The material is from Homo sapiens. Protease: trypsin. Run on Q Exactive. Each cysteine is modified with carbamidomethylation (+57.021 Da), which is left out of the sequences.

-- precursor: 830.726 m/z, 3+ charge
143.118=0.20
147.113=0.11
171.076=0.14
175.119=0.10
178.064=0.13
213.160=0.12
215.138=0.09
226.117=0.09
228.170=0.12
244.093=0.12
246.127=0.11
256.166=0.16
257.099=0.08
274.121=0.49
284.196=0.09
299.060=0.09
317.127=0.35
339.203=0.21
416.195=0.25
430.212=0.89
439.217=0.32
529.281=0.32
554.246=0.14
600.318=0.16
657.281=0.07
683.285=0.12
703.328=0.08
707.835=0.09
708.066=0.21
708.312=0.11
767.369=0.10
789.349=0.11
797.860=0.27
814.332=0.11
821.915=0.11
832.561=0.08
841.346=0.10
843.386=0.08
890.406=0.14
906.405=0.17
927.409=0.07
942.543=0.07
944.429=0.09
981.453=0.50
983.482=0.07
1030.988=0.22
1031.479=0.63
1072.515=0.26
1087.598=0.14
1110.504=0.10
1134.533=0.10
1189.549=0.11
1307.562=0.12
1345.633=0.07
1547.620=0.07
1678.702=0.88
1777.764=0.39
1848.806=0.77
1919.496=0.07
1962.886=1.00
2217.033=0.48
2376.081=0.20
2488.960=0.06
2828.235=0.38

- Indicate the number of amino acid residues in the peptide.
  Peptide length = 20 residues.

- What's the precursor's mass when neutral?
  First m/z − 1.00728, then × 3: 2489.156 Da.

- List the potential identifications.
  ICK[Formyl]VLAVNQENEHLMEDYEK (fairly confident, 90%)

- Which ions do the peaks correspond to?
  147.11: y1 +K
439.22: y3 +YE
554.25: y4 +D
683.29: y5 +E
814.33: y6 +M
927.41: y7 +L
1307.56: y10 +NEH
1678.70: y13 +NQE
1777.76: y14 +V
1848.81: y15 +A
981.45: y16²⁺ +L
1030.99: y17²⁺ +V
2217.03: y18 +K[Formyl]
274.12: b2 +IC
430.21: b3 +K[Formyl]
529.28: b4 +V
1547.62: y12-NH3
246.13: a2
213.16: VL internal
228.17: K[Formyl]V-CO internal
244.09: EN internal
256.17: K[Formyl]V internal
284.20: VLA internal
317.13: CK[Formyl] internal
416.20: CK[Formyl]V internal

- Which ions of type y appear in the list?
  y1, y3, y4, y5, y6, y7, y10, y13, y14, y15, y16, y17 and y18.

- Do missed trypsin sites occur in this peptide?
  Missed cleavages: none.

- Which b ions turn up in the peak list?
  b2, b3 and b4.